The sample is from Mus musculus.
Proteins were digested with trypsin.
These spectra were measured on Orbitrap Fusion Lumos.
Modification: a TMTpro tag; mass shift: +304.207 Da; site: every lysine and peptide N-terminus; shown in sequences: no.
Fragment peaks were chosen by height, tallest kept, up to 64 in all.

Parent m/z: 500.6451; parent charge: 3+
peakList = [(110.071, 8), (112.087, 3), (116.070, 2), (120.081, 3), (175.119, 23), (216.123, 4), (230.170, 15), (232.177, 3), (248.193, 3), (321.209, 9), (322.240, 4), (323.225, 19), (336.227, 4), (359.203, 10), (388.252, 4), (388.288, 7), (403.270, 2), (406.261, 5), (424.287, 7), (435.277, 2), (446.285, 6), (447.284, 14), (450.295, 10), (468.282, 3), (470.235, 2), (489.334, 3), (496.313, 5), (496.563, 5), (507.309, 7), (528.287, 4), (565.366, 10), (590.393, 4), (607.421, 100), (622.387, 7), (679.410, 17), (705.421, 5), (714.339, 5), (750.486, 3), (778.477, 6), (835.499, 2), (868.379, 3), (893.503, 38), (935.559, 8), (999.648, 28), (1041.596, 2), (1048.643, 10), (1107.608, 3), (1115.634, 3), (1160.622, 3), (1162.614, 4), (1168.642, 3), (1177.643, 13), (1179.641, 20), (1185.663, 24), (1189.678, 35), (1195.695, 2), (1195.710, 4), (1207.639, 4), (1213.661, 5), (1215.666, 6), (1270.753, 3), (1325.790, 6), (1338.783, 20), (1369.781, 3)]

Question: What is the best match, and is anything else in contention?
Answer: FLGGVDKR - 0.99

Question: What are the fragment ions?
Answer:
112.087 → Imm-R-17
120.081 → Imm-F
175.119 → y1
424.287 → a1
468.282 → y6(2+)
565.366 → b2
590.393 → y2-17
607.421 → y2
622.387 → b3
679.410 → b4
705.421 → y3-17
750.486 → a5
778.477 → b5
893.503 → b6
935.559 → y6
1048.643 → y7

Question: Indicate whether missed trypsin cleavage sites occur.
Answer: 1 missed, following K7.

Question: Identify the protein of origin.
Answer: ADP/ATP translocase 2 (Slc25a5, P51881), residues 99 to 106.

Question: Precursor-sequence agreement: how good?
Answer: m/z (calc) = 500.6445; error = +1.2 ppm.